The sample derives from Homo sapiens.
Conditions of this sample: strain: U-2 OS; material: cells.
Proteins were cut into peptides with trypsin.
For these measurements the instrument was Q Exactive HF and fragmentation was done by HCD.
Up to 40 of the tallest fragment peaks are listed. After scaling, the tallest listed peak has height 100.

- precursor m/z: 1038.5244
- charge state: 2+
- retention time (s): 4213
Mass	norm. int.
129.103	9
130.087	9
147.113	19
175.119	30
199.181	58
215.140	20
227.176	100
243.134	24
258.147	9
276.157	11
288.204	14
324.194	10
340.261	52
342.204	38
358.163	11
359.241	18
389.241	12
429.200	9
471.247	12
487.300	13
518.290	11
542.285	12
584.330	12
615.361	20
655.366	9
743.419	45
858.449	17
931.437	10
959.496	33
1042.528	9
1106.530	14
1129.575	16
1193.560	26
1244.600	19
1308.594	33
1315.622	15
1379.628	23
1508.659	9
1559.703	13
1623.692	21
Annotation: 227.176 (b2), 199.181 (a2), 340.261 (b3), 743.419 (y7), 342.204 (internal-ILD), 959.496 (y9), 1308.594 (y12), 175.119 (y1), 1193.560 (y11), 1379.628 (y13), 1623.692 (y15), 615.361 (y5), 359.241 (y3), 858.449 (y8), 1315.622 (b12-H2O), 288.204 (y2), 1106.530 (y10), 487.300 (y4), 1559.703 (y15-CH4SO), 471.247 (y9-H2O(2+)), 358.163 (internal-LDE), 1508.659 (y14), 429.200 (internal-LDEA), 1042.528 (y10-CH4SO)
Possible peptides:
#1 IIILDEADSM(ox)TDGAQQALR - 0.99
PTMs: oxidation on M10
Chemical formula: C86H146N24O33S
Mass error: +6.6 ppm
Share of listed intensity explained: 75%
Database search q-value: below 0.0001
Protein: Replication factor C subunit 2 (RFC2, P35250)
Location: 137-155
Protein's organism: Homo sapiens
Stretches of unproven order: G13-A14